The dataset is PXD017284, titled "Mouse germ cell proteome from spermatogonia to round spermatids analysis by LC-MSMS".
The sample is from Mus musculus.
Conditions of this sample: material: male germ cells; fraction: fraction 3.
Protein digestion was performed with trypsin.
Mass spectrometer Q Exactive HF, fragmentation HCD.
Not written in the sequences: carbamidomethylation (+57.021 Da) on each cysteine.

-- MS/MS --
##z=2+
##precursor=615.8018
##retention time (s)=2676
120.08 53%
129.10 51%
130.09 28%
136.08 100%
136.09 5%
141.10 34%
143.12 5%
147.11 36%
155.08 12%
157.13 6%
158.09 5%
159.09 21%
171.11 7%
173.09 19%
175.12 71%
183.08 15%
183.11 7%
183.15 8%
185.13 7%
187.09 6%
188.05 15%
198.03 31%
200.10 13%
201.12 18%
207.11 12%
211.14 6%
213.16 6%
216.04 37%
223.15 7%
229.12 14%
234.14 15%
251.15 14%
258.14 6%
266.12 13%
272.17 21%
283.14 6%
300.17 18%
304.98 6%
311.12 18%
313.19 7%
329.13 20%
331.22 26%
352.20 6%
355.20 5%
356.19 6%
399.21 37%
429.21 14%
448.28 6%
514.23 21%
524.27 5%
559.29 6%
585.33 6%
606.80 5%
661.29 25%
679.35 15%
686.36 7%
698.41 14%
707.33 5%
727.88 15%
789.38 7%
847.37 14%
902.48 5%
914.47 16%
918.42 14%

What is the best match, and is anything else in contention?
LAQAWFN(+0.98)SHR
Est. probability: 99%

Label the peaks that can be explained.
120.08: imm(F); 157.13: a2+; 158.09: y1-NH3+; 159.09: imm(W); 175.12: y1+; 185.13: b2+; 313.19: b3+; 399.21: y3+; 514.23: y4+; 918.42: y7+

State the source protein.
PAT complex subunit CCDC47 (Ccdc47, Q9D024), residues 163 to 172.

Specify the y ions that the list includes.
y1, y3, y4 and y7.

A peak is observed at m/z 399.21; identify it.
m/z 399.21 is assigned as y3+, that is, the last 3 residues (SHR), charge 1+.